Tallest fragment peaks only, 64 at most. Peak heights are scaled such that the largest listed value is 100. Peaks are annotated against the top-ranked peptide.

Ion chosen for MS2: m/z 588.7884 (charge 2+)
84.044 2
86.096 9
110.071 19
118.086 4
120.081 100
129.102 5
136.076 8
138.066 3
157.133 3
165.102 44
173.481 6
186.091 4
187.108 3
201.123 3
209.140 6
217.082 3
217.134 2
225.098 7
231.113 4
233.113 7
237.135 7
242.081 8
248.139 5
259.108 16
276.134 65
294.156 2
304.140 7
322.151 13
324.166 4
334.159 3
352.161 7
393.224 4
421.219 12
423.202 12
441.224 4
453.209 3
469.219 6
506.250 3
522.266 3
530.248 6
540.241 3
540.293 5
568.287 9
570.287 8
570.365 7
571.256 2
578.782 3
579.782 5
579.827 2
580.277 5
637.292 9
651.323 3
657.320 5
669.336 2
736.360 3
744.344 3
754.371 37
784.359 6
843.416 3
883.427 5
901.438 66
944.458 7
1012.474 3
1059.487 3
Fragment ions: 118.086 -> y1; 233.113 -> y2; 334.159 -> y3; 570.287 -> y5; 657.320 -> y6; 754.371 -> y7; 901.438 -> y8; 276.134 -> b2; 423.202 -> b3; 744.344 -> b6; 843.416 -> b7; 944.458 -> b8; 1059.487 -> b9; 530.248 -> b9(2+); 736.360 -> y7-18; 883.427 -> y8-18; 1012.474 -> y9-17; 506.250 -> y9-18(2+); 259.108 -> b2-17; 248.139 -> a2; 579.782 -> p-18(2+); 580.277 -> p-17(2+); 201.123 -> internal VT; 209.140 -> internal HV-28; 217.082 -> internal TD; 225.098 -> internal SH; 237.135 -> internal HV; 304.140 -> internal PSH-18; 322.151 -> internal PSH; 324.166 -> internal SHV; 421.219 -> internal PSHV; 453.209 -> internal HVTD; 469.219 -> internal FPSH; 522.266 -> internal PSHVT; 637.292 -> internal PSHVTD; 84.044 -> imm. Q-17; 110.071 -> imm. H; 120.081 -> imm. F
Peptide call: FQFPSHVTDV
ID confidence: very strong, 99%
Not ruled out: none found
Formula: C55H77N13O16
Calculated monoisotopic mass: 1175.5611 Da
Explained intensity: 75%
Cleavages seen: 8 of 9
Protein match: Serine/threonine-protein kinase MRCK beta (CDC42BPB, Q9Y5S2)
Position in protein: 300-309
Protein's organism: Homo sapiens
Observed mass: 1175.562 Da
Stretches of unproven order: F1-Q2

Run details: The biological source of the sample is Homo sapiens. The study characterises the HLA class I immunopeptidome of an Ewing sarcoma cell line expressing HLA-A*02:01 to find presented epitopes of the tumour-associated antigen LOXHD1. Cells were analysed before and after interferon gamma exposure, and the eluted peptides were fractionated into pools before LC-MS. No protease was added before measurement. Run on Orbitrap Fusion, fragmented with HCD.